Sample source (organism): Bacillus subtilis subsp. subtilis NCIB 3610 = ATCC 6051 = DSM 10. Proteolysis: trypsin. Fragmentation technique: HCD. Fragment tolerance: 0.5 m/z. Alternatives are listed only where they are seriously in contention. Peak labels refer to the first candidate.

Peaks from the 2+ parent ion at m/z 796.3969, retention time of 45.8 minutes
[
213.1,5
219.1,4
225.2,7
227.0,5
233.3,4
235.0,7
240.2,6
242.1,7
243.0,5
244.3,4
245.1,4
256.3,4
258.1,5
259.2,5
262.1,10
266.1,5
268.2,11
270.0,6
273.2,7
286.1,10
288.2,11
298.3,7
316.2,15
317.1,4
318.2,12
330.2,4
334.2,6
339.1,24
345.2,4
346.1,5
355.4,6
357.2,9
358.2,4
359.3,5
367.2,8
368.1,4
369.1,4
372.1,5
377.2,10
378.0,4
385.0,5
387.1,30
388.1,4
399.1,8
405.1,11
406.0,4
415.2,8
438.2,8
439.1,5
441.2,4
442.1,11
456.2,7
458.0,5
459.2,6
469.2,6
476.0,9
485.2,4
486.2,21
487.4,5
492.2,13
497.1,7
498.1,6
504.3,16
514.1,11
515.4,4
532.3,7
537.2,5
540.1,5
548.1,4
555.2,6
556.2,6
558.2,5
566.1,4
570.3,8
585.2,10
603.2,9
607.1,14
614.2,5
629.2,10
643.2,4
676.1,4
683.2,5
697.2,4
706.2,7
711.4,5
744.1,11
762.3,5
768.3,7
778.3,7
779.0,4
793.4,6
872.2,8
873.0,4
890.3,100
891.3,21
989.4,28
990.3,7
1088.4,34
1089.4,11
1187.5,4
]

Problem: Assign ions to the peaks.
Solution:
262.1: y2
377.2: y3
492.2: y4
607.1: y5
706.2: y6
793.4: y7
890.3: y8
989.4: y9
1088.4: y10
318.2: b3
405.1: b4
504.3: b5
603.2: b6
245.1: y2-NH3
872.2: y8-H2O
387.1: b4-H2O
486.2: b5-H2O
585.2: b6-H2O or y11-H2O^2
388.1: b4-H2O M+1
406.0: b4 M+1
891.3: y8 M+1
990.3: y9 M+1
1089.4: y10 M+1

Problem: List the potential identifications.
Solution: VAFSVVVPSVDDDDK [0.99]

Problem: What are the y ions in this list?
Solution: y2, y3, y4, y5, y6, y7, y8, y9 and y10.

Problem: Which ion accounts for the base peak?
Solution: m/z 890.3 represents y8, namely the last 8 residues (PSVDDDDK), charge 1+.

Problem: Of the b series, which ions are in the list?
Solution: b3, b4, b5 and b6.